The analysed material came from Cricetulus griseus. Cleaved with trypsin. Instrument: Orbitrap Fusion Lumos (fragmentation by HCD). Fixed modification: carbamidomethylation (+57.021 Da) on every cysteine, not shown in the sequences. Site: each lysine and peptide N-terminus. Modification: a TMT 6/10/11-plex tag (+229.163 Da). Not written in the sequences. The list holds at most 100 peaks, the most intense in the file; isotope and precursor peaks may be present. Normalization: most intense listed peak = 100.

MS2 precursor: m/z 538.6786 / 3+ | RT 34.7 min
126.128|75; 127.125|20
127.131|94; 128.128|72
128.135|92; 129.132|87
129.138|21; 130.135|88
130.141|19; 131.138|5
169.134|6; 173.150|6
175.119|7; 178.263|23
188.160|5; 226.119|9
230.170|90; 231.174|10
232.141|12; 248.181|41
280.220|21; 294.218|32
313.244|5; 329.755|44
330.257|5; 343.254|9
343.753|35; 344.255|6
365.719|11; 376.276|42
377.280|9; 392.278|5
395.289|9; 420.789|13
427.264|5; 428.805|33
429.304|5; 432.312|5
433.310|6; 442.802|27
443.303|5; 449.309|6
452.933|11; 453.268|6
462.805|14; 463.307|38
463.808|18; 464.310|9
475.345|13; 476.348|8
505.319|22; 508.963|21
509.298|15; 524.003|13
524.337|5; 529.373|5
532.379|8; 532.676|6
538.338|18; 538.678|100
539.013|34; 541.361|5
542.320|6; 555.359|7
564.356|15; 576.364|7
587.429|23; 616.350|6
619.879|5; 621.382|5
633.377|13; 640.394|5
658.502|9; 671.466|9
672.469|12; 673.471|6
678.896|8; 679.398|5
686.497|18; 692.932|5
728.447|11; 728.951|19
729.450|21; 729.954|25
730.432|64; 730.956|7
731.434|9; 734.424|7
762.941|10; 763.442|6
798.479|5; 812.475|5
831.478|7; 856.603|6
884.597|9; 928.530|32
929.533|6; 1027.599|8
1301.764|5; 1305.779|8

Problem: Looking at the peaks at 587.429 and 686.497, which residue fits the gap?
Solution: Gap: 99.068 | Match: valine (V) | Residue mass: 99.068

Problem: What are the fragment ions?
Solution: y1+ +K at 376.276, y2+ +E at 505.319, y3+ +Q at 633.377, y4+ +P at 730.432, y4++ at 365.719, y5+ +T at 831.478, y6+ +P at 928.530, y7+ +V at 1027.599, b1+ +K at 587.429, b1++ at 294.218, b2+ +V at 686.497, b2++ at 343.753, b3++ +P at 392.278, b4+ +T at 884.597, b4++ at 442.802, b6++ +PQ at 555.359, b7++ +E at 619.879, y3-NH3+ at 616.350, a2+ at 658.502, a4+ at 856.603, prec-H2O+++ at 532.676, prec+++ at 538.678, intact tag at 230.170, reporter ion at 126.128, reporter ion at 127.125, reporter ion at 127.131, reporter ion at 128.128, reporter ion at 128.135, reporter ion at 129.132, reporter ion at 129.138, reporter ion at 130.135, reporter ion at 130.141, reporter ion at 131.138, intact tag 13C at 231.174, b2++ 13C at 344.255, y1+ 13C at 377.280, b4++ 13C at 443.303, prec+++ 13C at 539.013, y4+ 13C at 731.434, y6+ 13C at 929.533

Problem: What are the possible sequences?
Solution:
* KVPTPQEK - very strong

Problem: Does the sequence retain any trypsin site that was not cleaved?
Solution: Yes; the enzyme missed 1, after K1.